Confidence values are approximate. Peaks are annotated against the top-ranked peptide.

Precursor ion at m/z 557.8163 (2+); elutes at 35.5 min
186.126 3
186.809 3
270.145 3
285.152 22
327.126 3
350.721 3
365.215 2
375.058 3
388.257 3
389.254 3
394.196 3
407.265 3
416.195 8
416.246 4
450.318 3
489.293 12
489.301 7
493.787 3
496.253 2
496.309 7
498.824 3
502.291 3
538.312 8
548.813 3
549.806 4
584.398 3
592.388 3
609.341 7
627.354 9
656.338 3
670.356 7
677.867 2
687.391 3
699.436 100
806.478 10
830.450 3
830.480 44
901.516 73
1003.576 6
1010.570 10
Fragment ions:
388.257 y4
489.301 y5 +T
699.436 y7 +PL
830.480 y8 +M
901.516 y9 +A
285.152 b3 +NVA
416.195 b4 +M
186.126 a2
548.813 precursor-H2O^2
496.309 internal PLTIA
Call: NVAMPLTIAGK
P(correct): 0.99
Close rivals: none in contention
Monoisotopic mass: 1113.6216 Da | Precursor error: -3.2 ppm | Matched intensity: 67% | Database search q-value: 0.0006 | From protein: Lipoprotein-releasing system ATP-binding protein LolD 2 (lolD2, Q9A6Z7) | Neutral mass: 1113.618 Da

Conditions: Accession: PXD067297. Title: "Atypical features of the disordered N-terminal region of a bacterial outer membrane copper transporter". Sample from Caulobacter vibrioides NA1000. Experimental condition: strain: NA1000; medium: PYE. Proteolytic enzyme: trypsin. Instrument used: timsTOF Pro.